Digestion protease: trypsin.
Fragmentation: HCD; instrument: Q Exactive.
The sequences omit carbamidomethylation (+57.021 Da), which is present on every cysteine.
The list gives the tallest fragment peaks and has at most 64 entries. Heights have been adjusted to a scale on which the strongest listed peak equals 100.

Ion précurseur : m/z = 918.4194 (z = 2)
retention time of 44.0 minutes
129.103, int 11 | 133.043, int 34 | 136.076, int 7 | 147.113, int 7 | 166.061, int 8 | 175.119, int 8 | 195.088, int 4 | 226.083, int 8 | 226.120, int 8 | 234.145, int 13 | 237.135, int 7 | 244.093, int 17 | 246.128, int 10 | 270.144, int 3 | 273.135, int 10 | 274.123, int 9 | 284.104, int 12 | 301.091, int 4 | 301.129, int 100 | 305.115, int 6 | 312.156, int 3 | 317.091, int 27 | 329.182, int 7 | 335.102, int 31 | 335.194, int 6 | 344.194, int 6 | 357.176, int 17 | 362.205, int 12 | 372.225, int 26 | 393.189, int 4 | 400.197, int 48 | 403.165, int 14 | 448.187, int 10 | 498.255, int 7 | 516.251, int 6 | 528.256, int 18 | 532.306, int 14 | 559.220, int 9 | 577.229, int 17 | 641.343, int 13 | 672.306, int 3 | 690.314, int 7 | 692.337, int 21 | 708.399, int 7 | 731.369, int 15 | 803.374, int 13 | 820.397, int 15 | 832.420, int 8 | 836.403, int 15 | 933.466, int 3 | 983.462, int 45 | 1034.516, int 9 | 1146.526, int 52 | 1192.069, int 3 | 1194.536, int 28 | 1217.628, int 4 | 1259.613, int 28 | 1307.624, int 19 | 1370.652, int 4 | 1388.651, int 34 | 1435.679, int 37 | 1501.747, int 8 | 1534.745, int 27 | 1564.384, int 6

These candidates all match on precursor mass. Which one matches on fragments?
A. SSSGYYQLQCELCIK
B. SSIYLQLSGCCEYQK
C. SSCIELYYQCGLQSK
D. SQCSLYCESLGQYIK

(C)
The b and y ions that match come to 1 for A, 1 for B, 15 for C and 1 for D.

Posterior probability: 0.99
Peak labels: {"y9": 1146.526, "y8": 983.462, "y11": 1388.651, "immonium C(cam)": 133.043, "b3": 335.102, "y10": 1259.613, "b3-H2O": 317.091, "y6": 692.337, "b5": 577.229, "y7": 820.397, "int. CIE": 403.165, "y5": 532.306, "y2": 234.145, "y7-NH3": 803.374, "y3": 362.205, "y1-H2O": 129.103, "b4": 448.187, "b5-H2O": 559.220, "y12": 1501.747, "y1": 147.113, "int. LQS": 329.182, "immonium Y": 136.076, "b6": 690.314, "int. CIEL": 516.251, "y3-H2O": 344.194, "y11-H2O": 1370.652, "b6-H2O": 672.306}